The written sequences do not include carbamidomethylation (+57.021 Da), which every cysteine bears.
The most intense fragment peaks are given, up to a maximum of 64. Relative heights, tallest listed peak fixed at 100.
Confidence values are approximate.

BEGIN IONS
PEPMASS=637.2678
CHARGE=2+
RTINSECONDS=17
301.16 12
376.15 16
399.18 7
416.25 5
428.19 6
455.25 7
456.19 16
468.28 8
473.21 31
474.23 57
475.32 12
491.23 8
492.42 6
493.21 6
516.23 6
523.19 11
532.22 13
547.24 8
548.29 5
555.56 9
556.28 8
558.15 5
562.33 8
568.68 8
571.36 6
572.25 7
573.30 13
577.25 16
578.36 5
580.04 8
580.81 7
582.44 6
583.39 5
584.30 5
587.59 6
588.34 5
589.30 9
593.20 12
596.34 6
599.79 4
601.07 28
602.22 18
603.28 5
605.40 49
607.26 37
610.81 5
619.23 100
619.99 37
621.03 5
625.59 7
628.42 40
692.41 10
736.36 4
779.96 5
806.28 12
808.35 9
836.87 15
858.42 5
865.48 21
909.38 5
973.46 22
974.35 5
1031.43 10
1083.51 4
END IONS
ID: YHDM(ox)ENPKSH (high)
Elemental formula: C53H76N16O19S; Theoretical neutral mass: 1272.5193 Da; Share of listed intensity explained: 15%; Backbone bonds with an ion: 5 of 9; Organism: Homo sapiens; Precursor neutral mass: 1272.521 Da; Termini: one end was not made by the enzyme; Order not fixed by the main ion series: Y1-H2, M4-E5, P7-K8, S9-H10
What each peak is:
301.16 b2
416.25 b3
468.28 y4
582.44 y5
628.42 prec-H2O^2
806.28 b6
858.42 y7
973.46 y8
974.35 y8 13C
1031.43 b8

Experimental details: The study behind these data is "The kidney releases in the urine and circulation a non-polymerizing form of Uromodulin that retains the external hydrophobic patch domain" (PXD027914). The sample comes from Homo sapiens. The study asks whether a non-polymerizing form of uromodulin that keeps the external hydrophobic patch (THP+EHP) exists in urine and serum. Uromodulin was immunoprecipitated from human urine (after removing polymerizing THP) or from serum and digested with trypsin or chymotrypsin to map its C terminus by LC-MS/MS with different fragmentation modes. Sample conditions: method: Orbitrap Fusion Lumos, chymotrypsin digest, CID. The digestion used chymotrypsin. Fragmentation = CID. MS2 resolution: low (0.5 m/z tolerance).